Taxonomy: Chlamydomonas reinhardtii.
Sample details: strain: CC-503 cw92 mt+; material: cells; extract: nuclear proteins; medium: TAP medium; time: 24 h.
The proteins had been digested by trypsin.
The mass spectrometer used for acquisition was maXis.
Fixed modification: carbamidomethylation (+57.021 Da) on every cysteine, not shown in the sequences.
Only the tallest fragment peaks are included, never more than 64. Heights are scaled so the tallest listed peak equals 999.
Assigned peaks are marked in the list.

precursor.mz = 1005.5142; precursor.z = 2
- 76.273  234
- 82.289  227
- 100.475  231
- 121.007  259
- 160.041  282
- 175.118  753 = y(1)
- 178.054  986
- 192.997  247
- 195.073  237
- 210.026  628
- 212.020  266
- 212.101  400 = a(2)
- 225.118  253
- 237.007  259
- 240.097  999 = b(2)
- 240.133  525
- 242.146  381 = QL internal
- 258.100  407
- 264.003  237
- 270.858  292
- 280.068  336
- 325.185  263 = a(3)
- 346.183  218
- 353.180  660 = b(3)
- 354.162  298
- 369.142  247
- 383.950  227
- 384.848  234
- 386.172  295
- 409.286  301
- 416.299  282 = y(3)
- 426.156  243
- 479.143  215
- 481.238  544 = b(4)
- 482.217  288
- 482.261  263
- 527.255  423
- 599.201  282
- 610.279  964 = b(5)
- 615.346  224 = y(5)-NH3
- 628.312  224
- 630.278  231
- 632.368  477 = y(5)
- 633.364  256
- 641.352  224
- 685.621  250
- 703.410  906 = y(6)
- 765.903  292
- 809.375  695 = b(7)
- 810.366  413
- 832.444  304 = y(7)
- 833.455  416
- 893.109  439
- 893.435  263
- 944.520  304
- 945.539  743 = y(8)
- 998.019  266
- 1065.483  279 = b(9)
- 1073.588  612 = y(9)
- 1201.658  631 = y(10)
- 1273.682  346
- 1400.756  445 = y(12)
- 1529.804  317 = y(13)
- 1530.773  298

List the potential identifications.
{"[Gln->pyro-Glu]-QQLQEQAQQIEASEKLR": 0.99}

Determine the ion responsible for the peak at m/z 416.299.
mz=416.299; ion=y(3); description=the last 3 residues (KLR), charge 1+

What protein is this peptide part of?
CBM20 domain-containing protein (CHLRE_09g394510v5, A0A2K3DEG4), residues 483 to 499.

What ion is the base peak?
The signal at m/z 240.097 corresponds to b(2), namely the first 2 residues (QQ), charge 1+.

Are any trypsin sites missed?
Count: 1. Location: after K15.